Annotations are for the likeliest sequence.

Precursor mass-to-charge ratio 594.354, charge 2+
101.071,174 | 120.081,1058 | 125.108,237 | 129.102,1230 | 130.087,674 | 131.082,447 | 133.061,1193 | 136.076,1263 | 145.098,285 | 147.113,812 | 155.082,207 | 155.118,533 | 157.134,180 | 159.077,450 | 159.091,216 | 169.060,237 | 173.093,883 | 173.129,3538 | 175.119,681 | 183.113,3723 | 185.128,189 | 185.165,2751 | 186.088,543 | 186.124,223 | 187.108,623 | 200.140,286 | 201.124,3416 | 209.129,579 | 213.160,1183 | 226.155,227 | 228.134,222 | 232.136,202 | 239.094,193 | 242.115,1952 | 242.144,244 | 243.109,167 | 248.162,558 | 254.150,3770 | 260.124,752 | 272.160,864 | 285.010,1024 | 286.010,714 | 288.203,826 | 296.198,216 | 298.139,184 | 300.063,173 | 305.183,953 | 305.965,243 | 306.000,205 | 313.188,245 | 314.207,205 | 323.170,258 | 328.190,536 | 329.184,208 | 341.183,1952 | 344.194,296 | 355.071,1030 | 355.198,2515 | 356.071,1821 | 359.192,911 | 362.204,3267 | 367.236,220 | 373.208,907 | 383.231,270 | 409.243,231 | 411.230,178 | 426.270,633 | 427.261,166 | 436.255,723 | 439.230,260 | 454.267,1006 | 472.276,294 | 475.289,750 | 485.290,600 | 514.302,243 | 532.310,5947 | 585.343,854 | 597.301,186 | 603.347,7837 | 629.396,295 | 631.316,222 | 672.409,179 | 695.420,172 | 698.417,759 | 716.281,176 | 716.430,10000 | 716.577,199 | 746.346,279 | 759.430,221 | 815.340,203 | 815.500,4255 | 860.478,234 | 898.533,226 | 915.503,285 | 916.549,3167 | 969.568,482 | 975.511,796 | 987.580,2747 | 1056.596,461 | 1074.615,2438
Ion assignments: y1 (147.113), y2 (248.162), y3 (305.183), y4 (362.204), y5 (475.289), y6 (532.310), y7 (603.347), y8 (716.430), y9 (815.500), y10 (916.549), y11 (987.580), y12 (1074.615), b2 (201.124), b3 (272.160), b4 (373.208), b5 (472.276), y1-H2O (129.102), y1-NH3 (130.087), y4-H2O (344.194), y6-H2O (514.302), y8-H2O (698.417), y10-H2O (898.533), y11-H2O (969.568), y11-H2O 2+ (485.290), y12-H2O (1056.596), b2-H2O (183.113), b3-H2O (254.150), b4-H2O (355.198), b5-H2O (454.267), a2 (173.129), p-H2O 2+ (585.343), internal SA-CO (131.082), internal AT-CO (145.098), internal AT-H2O (155.082), internal IA-CO (157.134), internal SA (159.077), internal AT (173.093), internal IA (185.128), internal VI-CO (185.165), internal VI (213.160), internal GLG (228.134), internal SAT-H2O (242.115), internal SAT (260.124), internal TVI-H2O (296.198), internal TVI (314.207), internal LGGT (329.184), internal SATV (359.192)
Leading candidate: LSATVIAGLGGTK [99%]
Elemental formula: C52H94N14O17; Monoisotopic mass: 1186.6921 Da; Matched intensity: 77%; Bonds covered: 12 of 12; Protein's organism: Clostridioides difficile

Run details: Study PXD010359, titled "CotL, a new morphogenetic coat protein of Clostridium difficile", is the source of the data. The sample derives from Clostridioides difficile 630. Spore protein pellets in 8 M urea/100 mM NH4HCO3, sonicated, reduced (TCEP), alkylated (iodoacetamide), digested with Lys-C then trypsin, C18 desalted; nLC-1000 coupled to Q Exactive HF, DDA. The sample: strain: 630; material: spores; extract: total spore proteins, urea 8 M. The peptides result from digestion with trypsin. How were the spectra acquired? On Q Exactive HF, using HCD.